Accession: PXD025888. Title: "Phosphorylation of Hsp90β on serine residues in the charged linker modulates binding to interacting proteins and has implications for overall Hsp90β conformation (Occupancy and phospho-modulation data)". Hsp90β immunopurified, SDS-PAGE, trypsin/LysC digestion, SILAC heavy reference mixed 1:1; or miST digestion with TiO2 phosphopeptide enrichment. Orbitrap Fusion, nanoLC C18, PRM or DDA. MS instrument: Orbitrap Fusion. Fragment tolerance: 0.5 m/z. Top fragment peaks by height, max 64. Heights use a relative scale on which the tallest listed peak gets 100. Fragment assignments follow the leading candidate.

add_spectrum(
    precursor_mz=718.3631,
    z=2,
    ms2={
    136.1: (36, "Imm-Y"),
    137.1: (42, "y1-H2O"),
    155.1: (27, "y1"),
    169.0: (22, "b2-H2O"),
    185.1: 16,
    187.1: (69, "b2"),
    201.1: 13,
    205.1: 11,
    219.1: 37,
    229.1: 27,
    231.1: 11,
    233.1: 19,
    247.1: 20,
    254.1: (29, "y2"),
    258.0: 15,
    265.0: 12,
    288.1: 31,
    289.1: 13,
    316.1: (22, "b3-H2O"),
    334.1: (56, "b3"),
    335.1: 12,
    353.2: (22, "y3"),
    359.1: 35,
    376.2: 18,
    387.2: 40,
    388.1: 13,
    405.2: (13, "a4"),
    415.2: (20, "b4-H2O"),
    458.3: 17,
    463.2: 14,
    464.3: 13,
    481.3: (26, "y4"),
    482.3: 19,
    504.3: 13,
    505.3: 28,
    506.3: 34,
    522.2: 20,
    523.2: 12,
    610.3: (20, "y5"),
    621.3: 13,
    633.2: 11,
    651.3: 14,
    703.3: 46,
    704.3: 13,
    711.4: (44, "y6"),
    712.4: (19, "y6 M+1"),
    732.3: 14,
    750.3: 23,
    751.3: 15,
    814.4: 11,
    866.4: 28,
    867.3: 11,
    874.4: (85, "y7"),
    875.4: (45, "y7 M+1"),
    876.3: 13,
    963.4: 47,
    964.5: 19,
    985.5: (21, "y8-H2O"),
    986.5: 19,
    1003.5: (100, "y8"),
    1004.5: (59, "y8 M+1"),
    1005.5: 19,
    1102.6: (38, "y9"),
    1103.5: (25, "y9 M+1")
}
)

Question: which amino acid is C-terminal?
Lysine (K).

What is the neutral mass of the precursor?
Neutral mass = 2 × (m/z − 1.00728) = 1434.712 Da.

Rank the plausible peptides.
1. EGFVEYTEQVVK[Label:13C(6)15N(2)] (confident, 99%)

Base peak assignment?
The ion y8 gives the peak at m/z 1003.5; it corresponds to the last 8 residues (EYTEQVVK), charge 1+.